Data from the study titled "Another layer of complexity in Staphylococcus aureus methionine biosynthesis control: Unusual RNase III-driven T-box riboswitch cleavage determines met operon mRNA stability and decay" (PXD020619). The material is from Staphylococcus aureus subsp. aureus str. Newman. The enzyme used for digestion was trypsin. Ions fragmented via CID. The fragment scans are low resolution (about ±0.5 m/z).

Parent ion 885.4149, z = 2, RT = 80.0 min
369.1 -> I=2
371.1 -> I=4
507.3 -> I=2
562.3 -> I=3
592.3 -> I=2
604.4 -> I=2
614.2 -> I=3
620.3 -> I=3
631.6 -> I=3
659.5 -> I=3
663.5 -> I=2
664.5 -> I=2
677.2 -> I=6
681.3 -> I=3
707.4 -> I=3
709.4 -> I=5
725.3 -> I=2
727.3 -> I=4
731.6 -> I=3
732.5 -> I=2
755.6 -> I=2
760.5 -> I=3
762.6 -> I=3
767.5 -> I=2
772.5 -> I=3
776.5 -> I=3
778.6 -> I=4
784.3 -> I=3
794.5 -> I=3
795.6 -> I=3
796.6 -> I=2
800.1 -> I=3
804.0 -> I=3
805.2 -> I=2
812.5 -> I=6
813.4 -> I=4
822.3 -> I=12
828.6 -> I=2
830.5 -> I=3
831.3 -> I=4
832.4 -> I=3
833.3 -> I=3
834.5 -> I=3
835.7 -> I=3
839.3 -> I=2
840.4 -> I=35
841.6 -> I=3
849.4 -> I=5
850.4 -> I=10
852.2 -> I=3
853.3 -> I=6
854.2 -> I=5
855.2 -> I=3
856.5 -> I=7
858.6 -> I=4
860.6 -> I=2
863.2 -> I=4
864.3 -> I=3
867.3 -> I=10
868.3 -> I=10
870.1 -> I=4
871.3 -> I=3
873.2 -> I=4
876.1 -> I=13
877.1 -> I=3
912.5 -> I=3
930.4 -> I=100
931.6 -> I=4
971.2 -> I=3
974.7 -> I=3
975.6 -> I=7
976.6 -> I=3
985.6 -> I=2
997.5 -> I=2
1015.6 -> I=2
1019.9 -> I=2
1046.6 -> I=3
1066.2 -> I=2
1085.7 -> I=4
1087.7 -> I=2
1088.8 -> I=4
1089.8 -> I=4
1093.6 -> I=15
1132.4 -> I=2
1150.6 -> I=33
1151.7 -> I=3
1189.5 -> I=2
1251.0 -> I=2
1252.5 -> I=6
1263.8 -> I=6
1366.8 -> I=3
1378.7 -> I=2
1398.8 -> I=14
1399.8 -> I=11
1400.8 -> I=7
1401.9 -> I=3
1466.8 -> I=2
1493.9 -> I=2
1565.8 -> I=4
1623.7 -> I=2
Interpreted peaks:
930.4  y8
840.4  b7
1150.6  y10
1093.6  y9
876.1  precursor-H2O²⁺
822.3  b7-H2O
677.2  b6
931.6  y8 iso1
620.3  b5
841.6  b7 iso1
1151.7  y10 iso1
912.5  y8-H2O
592.3  a5
1623.7  b14
507.3  b4
Possible identities:
#1 LYDDLGYPTNENDLK | firm
Modified residues: none
Precursor error: -0.2 ppm
Matched intensity: 43%
Protein: Acetyltransferase, GNAT family protein (NWMN_1933, A0A0H3KHU0)
Stretches of unproven order: L1-D4, P8-L14